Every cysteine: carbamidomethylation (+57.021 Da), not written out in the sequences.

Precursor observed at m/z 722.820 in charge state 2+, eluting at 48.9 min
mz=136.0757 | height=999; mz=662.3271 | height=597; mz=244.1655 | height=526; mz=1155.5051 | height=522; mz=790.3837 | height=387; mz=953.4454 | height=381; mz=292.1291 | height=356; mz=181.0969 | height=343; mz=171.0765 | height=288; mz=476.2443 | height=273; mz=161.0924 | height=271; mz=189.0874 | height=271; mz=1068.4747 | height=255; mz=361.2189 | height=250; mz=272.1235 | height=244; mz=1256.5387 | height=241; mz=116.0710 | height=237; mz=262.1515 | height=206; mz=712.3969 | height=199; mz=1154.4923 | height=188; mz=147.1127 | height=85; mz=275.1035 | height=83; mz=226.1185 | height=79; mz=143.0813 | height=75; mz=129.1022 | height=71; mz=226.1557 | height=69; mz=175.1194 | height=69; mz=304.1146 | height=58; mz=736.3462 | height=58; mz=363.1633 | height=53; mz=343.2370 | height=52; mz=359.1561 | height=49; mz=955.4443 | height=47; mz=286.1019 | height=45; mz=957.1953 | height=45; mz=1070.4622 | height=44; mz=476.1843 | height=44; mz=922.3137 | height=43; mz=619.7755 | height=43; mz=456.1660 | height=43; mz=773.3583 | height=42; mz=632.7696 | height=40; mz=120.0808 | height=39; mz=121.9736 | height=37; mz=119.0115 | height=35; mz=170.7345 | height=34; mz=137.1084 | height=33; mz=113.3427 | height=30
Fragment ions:
mz,ion
175.1194,y(1)+
262.1515,y(2)+
361.2189,y(3)+
476.2443,y(4)+
662.3271,y(5)+
790.3837,y(6)+
953.4454,y(7)+
1068.4747,y(8)+
1155.5051,y(9)+
1256.5387,y(10)+
189.0874,b(2)+
773.3583,y(6)-NH3+
619.7755,y(10)-H2O++
171.0765,b(2)-H2O+
272.1235,b(3)-H2O+
359.1561,b(4)-H2O+
161.0924,a(2)+
286.1019,internal TSD-H2O
292.1291,internal YQ
304.1146,internal TSD
136.0757,imm Y
Top hit: STTSDYQWDVSR
Confidence: 99%
Chemical formula: C61H89N17O24 | Monoisotopic mass: 1443.6266 Da | Matched intensity: 69% | Bonds covered: 10 of 11 | Neutral mass: 1443.625 Da

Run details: Organism(s): Homo sapiens. Fragmentation = HCD.